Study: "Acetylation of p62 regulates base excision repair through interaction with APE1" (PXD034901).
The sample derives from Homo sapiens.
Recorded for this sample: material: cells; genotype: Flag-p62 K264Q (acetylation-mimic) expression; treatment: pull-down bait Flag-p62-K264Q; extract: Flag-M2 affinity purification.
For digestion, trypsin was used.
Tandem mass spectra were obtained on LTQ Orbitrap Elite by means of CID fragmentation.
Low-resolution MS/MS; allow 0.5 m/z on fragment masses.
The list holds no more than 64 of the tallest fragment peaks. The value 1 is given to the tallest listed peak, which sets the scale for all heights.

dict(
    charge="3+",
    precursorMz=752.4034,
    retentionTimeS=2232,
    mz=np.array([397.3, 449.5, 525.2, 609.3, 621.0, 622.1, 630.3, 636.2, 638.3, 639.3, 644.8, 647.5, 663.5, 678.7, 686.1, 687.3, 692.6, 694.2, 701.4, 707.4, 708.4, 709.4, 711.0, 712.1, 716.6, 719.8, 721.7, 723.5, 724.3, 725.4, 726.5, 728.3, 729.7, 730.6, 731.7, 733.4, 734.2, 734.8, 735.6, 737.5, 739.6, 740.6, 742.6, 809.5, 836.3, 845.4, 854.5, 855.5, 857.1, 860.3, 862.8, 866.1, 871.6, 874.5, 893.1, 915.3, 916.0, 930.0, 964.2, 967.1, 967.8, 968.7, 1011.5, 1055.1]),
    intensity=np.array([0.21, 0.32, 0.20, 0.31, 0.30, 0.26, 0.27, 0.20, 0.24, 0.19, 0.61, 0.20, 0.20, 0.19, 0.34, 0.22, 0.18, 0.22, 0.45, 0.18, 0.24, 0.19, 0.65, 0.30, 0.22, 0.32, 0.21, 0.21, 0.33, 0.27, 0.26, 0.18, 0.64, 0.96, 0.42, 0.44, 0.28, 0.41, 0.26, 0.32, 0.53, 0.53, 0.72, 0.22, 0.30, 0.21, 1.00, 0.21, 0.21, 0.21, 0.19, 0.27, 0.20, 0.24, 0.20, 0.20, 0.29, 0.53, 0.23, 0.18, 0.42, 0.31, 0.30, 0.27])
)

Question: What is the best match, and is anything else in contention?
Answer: LLQTKNYDIGAALDTIQYSK
Certainty: 0.99

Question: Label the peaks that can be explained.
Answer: 397.3 y3, 609.3 b11²⁺, 636.2 b12-H2O²⁺, 644.8 b12²⁺, 701.4 b13²⁺, 739.6 y6, 854.5 y7, 855.5 y7 iso1, 866.1 b16²⁺, 930.0 b17²⁺, 967.8 y8, 968.7 y8 iso1, 1055.1 b19²⁺

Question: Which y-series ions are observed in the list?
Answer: y3, y6, y7 and y8.